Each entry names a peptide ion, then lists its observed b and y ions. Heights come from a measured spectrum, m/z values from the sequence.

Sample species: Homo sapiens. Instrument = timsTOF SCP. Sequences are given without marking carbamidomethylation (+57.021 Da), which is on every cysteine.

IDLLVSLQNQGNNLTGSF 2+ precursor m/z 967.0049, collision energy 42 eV
<342.202, 972> b3+
<411.187, 563> y4+
<455.286, 581> b4+
<554.355, 999> b5+
<882.529, 826> b8+
<1379.655, 645> y13+

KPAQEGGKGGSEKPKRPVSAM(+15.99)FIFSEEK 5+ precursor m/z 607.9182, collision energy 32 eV
<276.155, 273> y2+
<398.719, 453> b8++
<492.230, 495> y4+
<523.747, 490> y8++
<554.293, 393> b5+
<563.778, 398> b12++
<627.826, 559> b13++
<639.298, 999> y5+
<652.316, 490> y11++
<668.336, 106> b7+
<752.383, 171> y6+
<891.466, 291> y15++
<955.514, 42> y16++

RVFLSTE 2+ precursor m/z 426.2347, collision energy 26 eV
<249.108, 724> y2+
<403.245, 458> b3+
<516.329, 999> b4+
<603.361, 941> b5+
<704.409, 558> b6+

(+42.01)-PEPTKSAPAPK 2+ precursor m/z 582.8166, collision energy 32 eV
<244.166, 838> y2+
<315.203, 764> y3+
<412.255, 999> y4+
<483.293, 896> y5+
<570.325, 360> y6+
<595.309, 602> b5+
<682.341, 360> b6+
<753.378, 852> b7+
<850.430, 404> b8+
<921.468, 426> b9+

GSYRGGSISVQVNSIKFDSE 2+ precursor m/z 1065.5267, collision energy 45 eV
<578.268, 903> b6+
<625.283, 999> y5+
<778.384, 541> b8+
<1092.543, 614> b11+
<1166.569, 782> y10+

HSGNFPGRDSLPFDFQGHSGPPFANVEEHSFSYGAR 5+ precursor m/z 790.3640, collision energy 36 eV
<225.098, 570> b2+
<320.646, 999> b6++
<394.190, 468> y7++
<462.720, 615> y8++
<528.236, 608> b10++
<543.231, 743> b5+
<553.273, 480> y5+
<584.778, 833> b11++
<697.305, 365> b7+
<764.352, 723> b14++
<787.373, 967> y7+
<901.916, 749> b16++
<904.424, 577> y16++
<924.432, 474> y8+
<930.427, 615> b17++
<932.934, 295> y17++
<976.450, 563> y18++
<998.956, 596> b18++
<1073.490, 788> y20++
<1182.517, 634> y10+

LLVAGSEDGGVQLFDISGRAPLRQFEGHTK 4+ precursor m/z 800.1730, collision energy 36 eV
<326.244, 806> b3+
<385.219, 76> y3+
<397.281, 999> b4+
<454.302, 420> b5+
<541.334, 319> b6+
<670.377, 504> b7+
<998.515, 915> b11+
<1329.175, 714> y24++

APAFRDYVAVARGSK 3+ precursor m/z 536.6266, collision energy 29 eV
<309.190, 27> y6++
<344.709, 510> y7++
<411.201, 448> b7++
<447.267, 262> y4+
<460.735, 332> b8++
<496.253, 308> b9++
<518.305, 324> y5+
<543.304, 154> b5+
<545.788, 159> b10++
<611.339, 424> y11++
<617.373, 316> y6+
<658.331, 419> b6+
<684.873, 270> y12++
<688.410, 570> y7+
<720.391, 999> y13++
<731.383, 257> b14++
<768.918, 373> y14++
<787.478, 170> y8+
<821.394, 324> b7+
<920.462, 86> b8+
<991.500, 211> b9+
<1065.569, 135> y10+

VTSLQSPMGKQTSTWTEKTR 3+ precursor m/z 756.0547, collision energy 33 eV
<515.273, 787> b10++
<616.330, 787> b6+
<629.827, 999> b12++
<711.870, 948> y12++
<777.391, 875> y13++
<816.906, 408> b15++
<825.917, 605> y14++
<867.430, 547> b16++
<1008.511, 139> y8+

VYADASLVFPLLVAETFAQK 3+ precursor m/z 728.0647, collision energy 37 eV
<275.171, 813> y2+
<334.176, 380> b3+
<346.208, 546> y3+
<493.277, 553> y4+
<594.325, 353> y5+
<607.272, 999> b6+
<608.850, 366> y11++
<720.356, 313> b7+
<723.367, 519> y6+
<794.404, 466> y7+
<819.425, 659> b8+
<893.473, 460> y8+
<966.493, 413> b9+

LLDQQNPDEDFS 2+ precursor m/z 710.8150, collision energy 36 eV
<253.118, 353> y2+
<342.202, 999> b3+
<470.261, 419> b4+
<497.188, 508> y4+
<598.320, 515> b5+
<709.268, 275> y6+
<712.362, 329> b6+
<809.415, 293> b7+
<951.369, 377> y8+
<1053.485, 323> b9+
<1168.512, 377> b10+

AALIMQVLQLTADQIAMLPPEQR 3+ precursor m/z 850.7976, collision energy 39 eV
<256.166, 183> b3+
<303.178, 86> y2+
<313.666, 90> y5++
<369.250, 125> b4+
<432.220, 75> y3+
<435.729, 65> y7++
<500.290, 58> b5+
<529.273, 172> y4+
<626.326, 999> y5+
<628.349, 204> b6+
<727.417, 154> b7+
<735.375, 75> y13++
<739.410, 97> y6+
<840.501, 78> b8+
<855.946, 94> y15++
<870.450, 191> y7+
<941.487, 103> y8+
<968.560, 73> b9+
<1054.571, 52> y9+
<1081.644, 73> b10+
<1182.630, 44> y10+
<1182.692, 29> b11+
<1297.657, 32> y11+
<1496.814, 59> b14+

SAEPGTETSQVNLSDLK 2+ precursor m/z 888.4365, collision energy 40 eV
<260.197, 519> y2+
<288.119, 663> b3+
<375.224, 607> y3+
<385.172, 999> b4+
<462.256, 392> y4+
<543.241, 424> b6+
<575.340, 767> y5+
<672.284, 72> b7+
<689.383, 623> y6+
<773.331, 488> b8+
<788.451, 376> y7+
<860.363, 727> b9+
<1003.542, 591> y9+
<1104.589, 72> y10+
<1201.533, 376> b12+
<1233.632, 96> y11+

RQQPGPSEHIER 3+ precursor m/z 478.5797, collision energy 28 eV
<277.656, 404> y4++
<284.154, 407> b5++
<285.167, 296> b2+
<304.162, 512> y2+
<385.693, 415> y6++
<413.226, 880> b3+
<417.246, 614> y3+
<434.220, 665> y7++
<462.730, 277> y8++
<509.247, 417> b9++
<510.278, 296> b4+
<511.257, 312> y9++
<554.305, 579> y4+
<565.789, 224> b10++
<567.300, 999> b5+
<630.310, 334> b11++
<639.315, 323> y11++
<683.347, 293> y5+
<751.385, 148> b7+
<770.379, 687> y6+
<867.432, 390> y7+
<880.427, 148> b8+
<924.453, 221> y8+
<1021.506, 51> y9+